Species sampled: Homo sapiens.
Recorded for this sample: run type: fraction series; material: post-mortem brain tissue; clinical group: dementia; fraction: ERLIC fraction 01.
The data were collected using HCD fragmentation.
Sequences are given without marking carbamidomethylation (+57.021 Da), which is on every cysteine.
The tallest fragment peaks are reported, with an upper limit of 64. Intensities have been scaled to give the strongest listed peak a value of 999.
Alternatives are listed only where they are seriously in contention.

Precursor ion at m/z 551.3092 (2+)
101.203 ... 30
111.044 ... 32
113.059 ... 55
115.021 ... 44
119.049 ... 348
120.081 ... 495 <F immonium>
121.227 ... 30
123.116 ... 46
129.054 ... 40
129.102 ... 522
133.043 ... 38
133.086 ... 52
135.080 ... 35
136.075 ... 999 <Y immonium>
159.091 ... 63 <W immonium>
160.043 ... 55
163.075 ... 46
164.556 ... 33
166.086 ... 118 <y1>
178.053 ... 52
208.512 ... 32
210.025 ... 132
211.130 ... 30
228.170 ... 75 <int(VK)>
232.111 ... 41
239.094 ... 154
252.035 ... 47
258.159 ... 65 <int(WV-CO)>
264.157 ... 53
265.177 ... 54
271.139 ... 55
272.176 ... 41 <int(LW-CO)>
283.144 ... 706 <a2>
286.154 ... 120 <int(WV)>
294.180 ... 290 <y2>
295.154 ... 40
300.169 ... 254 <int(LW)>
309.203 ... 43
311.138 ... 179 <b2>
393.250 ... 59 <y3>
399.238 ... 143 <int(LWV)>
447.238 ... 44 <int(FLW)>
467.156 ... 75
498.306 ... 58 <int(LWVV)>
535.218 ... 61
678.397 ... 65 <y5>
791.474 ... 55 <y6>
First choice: YFLWVVKF
Match probability: 98%
Monoisotopic mass: 1100.6059 Da
Mass error: -1.9 ppm
Explained intensity: 63%
Bonds covered: 5 of 7
Protein's organism: Homo sapiens
Observed mass: 1100.604 Da